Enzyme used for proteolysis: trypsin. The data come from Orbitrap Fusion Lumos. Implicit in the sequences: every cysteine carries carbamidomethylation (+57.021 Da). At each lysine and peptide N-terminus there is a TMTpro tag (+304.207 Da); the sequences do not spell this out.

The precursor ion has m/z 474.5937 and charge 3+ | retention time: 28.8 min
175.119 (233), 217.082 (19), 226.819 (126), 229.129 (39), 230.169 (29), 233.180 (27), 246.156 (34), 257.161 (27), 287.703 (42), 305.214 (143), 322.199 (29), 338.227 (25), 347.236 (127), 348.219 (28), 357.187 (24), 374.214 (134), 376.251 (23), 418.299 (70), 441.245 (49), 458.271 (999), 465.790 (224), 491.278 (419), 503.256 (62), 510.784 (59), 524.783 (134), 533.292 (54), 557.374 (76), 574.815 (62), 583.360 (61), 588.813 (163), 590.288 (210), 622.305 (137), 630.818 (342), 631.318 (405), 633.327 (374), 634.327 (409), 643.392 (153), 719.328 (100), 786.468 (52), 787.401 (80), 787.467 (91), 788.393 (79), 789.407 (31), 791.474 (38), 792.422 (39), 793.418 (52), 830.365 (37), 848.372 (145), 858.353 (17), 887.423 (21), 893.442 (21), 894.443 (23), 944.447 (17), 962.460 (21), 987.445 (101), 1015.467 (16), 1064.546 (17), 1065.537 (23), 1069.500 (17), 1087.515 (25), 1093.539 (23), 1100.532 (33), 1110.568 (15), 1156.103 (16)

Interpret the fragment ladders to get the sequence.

The precursor's neutral mass is 1420.759 Da, given m/z 474.5937 and charge 3+.

Starting from water plus a proton (19.018), the y series reads from the C-terminus:
y1 175.119: +156.101 = R
y2 246.156: +71.037 = A
y3 374.214: +128.058 = Q
y4 503.256: +129.042 = E
y5 590.288: +87.032 = S
y6 719.328: +129.040 = E
y7 848.372: +129.044 = E
The gap from the last y ion to the whole peptide (MH+) is 573.39, which corresponds to a gap (could be L/I + R, after taking off the terminal +304.21, in either order)

That gives {573.39}EESEQAR; these steps do not settle the rest.

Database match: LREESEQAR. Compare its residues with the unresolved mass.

(tmtpro)-LR weighs 573.392, for the gap of 573.39.
Total: 1420.759 Da calculated, 1420.759 Da from the precursor.

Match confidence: high
Assignments: {"y(1)": 175.119, "y(2)": 246.156, "y(3)": 374.214, "y(4)": 503.256, "y(5)": 590.288, "y(6)": 719.328, "y(7)": 848.372, "b(1)": 418.299, "b(2) 2+": 287.703, "b(6) 2+": 524.783, "b(7) 2+": 588.813, "y(2)-NH3": 229.129, "y(3)-NH3": 357.187, "y(7)-H2O": 830.365, "y(8)-NH3": 987.445, "b(2)-NH3": 557.374, "tag ion": 305.214}